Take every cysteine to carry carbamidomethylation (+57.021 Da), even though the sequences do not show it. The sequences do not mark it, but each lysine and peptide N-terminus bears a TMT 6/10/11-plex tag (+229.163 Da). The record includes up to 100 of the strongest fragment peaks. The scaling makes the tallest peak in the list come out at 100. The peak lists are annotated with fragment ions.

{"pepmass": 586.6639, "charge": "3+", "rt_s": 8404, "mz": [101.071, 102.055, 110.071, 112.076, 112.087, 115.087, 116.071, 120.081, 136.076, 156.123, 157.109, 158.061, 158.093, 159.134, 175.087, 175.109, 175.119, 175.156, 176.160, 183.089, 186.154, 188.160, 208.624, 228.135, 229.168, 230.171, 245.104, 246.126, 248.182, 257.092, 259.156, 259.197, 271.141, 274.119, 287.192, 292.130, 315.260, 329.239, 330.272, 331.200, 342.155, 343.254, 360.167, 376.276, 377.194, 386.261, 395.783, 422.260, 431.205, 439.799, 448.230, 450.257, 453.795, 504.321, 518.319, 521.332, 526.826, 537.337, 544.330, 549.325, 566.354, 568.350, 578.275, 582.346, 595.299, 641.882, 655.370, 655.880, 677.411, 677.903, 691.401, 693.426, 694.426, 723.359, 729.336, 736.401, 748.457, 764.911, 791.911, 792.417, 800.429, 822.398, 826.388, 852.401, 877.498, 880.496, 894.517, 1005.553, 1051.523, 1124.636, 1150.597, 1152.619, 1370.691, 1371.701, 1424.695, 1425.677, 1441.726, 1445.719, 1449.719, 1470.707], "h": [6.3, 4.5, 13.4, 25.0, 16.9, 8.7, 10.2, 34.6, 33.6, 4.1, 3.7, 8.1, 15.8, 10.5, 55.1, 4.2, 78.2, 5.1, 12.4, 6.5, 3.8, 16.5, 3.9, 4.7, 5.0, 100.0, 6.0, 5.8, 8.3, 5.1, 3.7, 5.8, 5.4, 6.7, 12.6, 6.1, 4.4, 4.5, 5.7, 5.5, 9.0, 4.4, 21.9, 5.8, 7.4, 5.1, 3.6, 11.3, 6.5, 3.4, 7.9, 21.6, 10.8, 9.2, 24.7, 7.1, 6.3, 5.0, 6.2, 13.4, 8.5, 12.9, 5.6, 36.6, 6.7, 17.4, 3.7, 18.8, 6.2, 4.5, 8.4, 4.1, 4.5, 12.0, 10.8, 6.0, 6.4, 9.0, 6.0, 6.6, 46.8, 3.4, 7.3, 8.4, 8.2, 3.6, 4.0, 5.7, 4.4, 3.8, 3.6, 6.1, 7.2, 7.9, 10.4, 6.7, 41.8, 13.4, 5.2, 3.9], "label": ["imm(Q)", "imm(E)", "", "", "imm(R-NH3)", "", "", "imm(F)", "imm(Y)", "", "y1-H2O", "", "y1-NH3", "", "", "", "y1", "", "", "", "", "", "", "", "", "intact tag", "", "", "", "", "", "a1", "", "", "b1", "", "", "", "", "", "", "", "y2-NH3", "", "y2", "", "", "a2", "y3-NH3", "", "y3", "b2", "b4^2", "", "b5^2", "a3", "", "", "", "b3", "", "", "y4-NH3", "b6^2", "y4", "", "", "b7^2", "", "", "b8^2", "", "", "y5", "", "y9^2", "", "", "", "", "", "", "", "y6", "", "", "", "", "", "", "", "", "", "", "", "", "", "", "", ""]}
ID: GYVKEQFAW[Oxidation]R
Estimated confidence: probable, 90%
Runners-up: none in contention
Modifications: oxidation on W9; Precursor error: +1.8 ppm; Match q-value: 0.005

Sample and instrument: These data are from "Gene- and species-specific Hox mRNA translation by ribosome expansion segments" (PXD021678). The sample derives from Mus musculus. Sample conditions: strain: C3H/10T1/2; material: cell lysate; extract: 4xS1m aptamer RNA pulldown, RNase A eluate. Peptides were produced with trypsin as the protease. Precursors were fragmented using HCD; instrument: LTQ Orbitrap Elite.